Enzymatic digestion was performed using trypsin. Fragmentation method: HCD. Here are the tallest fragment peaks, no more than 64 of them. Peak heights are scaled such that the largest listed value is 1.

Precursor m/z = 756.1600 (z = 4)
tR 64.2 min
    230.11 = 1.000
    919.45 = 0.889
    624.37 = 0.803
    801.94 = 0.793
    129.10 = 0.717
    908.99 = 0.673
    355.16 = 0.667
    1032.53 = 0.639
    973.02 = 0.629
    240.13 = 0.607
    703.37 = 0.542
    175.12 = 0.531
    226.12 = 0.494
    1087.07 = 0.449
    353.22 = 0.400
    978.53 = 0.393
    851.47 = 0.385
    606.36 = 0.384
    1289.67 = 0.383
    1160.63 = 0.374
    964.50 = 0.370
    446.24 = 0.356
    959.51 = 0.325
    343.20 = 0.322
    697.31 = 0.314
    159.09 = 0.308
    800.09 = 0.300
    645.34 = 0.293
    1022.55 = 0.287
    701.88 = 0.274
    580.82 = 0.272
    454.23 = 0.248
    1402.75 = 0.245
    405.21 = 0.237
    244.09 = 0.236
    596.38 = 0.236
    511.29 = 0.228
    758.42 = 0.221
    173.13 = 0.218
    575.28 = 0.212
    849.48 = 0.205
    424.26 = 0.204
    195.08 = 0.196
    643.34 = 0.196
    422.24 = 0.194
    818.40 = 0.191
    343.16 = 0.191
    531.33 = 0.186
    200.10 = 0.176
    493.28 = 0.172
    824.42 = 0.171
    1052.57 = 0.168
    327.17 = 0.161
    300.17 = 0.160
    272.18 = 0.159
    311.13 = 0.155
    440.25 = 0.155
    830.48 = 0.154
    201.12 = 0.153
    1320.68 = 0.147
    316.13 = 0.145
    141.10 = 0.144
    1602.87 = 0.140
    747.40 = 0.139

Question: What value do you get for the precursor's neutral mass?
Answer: Subtract 1.00728 from the m/z and multiply the result by 4: 3020.611 Da.

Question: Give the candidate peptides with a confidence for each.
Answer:
- (pyro)-QKIASLPQEVQDVSLLEKITDKEAAER | high

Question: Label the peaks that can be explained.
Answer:
m/z 175.12: y1
m/z 446.24: y4
m/z 575.28: y5
m/z 703.37: y6
m/z 818.40: y7
m/z 919.45: y8
m/z 1032.53: y9
m/z 1160.63: y10
m/z 580.82: y10 2+
m/z 1289.67: y11
m/z 645.34: y11 2+
m/z 1402.75: y12
m/z 701.88: y12 2+
m/z 758.42: y13 2+
m/z 1602.87: y14
m/z 801.94: y14 2+
m/z 851.47: y15 2+
m/z 908.99: y16 2+
m/z 973.02: y17 2+
m/z 1022.55: y18 2+
m/z 1087.07: y19 2+
m/z 800.09: y21 3+
m/z 240.13: b2
m/z 353.22: b3
m/z 424.26: b4
m/z 511.29: b5
m/z 624.37: b6
m/z 849.48: b8
m/z 978.53: b9
m/z 1320.68: b12
m/z 964.50: y17-NH3 2+
m/z 493.28: b5-H2O
m/z 606.36: b6-H2O
m/z 596.38: a6
m/z 173.13: internal-SL-CO
m/z 201.12: internal-SL
m/z 226.12: internal-PQ
m/z 244.09: internal-QD
m/z 343.16: internal-VQD
m/z 355.16: internal-PQE
m/z 454.23: internal-PQEV
m/z 697.31: internal-PQEVQD

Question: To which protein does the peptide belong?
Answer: Regulation of nuclear pre-mRNA domain-containing protein 1B (RPRD1B, Q9NQG5), residues 199 to 225.

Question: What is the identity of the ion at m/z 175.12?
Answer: Peak at m/z 175.12, assigned y1: the last residue (R), charge 1+.

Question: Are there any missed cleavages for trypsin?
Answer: 3, after K2, K18 and K22.

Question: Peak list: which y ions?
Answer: y1, y4, y5, y6, y7, y8, y9, y10, y11, y12, y13, y14, y15, y16, y17, y18, y19 and y21.